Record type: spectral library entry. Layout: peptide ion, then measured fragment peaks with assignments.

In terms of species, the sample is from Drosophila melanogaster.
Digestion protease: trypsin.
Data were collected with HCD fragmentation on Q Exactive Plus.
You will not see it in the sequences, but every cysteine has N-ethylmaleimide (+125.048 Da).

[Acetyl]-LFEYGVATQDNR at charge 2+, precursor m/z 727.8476
101.071 8 Q immonium
102.056 7 E immonium
110.072 20
120.081 47 F immonium
128.107 67 a1
129.103 34
130.086 8
136.076 31 Y immonium
147.113 14
157.134 11
175.119 22 y1
185.129 8
185.165 8
197.129 7
201.123 7
229.170 10
235.108 7
257.165 15
275.175 100 a2
277.119 14 int(FE)
285.160 26 b2-H2O
289.162 30 y2
303.170 70 b2
338.182 8
404.189 7 y3
432.213 70 b3
532.249 12 y4
595.276 9 b4
633.295 37 y5
652.298 18 b5
704.333 86 y6
803.401 30 y7
803.879 13
835.880 9
860.422 99 y8
961.465 10
1023.486 87 y9
1134.518 9 y10-H2O
1152.529 67 y10
1299.593 9 y11
ID confidence: fairly confident